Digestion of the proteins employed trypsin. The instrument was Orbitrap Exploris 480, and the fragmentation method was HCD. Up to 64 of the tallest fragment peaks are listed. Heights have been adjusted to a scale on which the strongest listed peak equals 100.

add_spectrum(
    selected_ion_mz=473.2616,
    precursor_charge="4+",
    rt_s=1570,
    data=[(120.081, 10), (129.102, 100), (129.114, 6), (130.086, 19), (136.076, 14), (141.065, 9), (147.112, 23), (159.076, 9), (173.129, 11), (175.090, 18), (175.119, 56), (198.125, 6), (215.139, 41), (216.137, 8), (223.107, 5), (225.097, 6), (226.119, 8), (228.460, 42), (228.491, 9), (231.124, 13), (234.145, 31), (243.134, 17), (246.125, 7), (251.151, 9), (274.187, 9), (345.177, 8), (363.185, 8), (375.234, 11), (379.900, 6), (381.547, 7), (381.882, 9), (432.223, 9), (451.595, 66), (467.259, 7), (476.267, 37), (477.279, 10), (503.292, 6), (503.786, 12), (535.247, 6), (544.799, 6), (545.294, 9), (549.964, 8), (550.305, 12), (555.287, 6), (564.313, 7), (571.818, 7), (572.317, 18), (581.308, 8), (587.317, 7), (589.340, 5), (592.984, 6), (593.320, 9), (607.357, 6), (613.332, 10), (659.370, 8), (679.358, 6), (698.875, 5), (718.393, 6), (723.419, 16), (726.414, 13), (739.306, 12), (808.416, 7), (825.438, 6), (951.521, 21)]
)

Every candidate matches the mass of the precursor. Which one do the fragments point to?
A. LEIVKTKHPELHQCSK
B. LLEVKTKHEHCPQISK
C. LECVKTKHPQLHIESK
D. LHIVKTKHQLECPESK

It's C: LECVKTKHPQLHIESK.

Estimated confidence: 99%
Interpreted peaks: [(129.102, "y1-18"), (130.086, "y1-17"), (147.112, "y1"), (215.139, "a2"), (216.137, "y2-18"), (234.145, "y2"), (243.134, "b2"), (345.177, "y3-18"), (363.185, "y3"), (467.259, "y8-18^2"), (476.267, "y4"), (544.799, "y9^2"), (549.964, "y14^3"), (555.287, "b5-18"), (589.340, "internal-PQLHI"), (592.984, "y15^3"), (593.320, "y15^3 iso1"), (613.332, "y5"), (659.370, "y11^2"), (698.875, "b12-18^2"), (723.419, "y12^2"), (726.414, "y6"), (951.521, "y8")]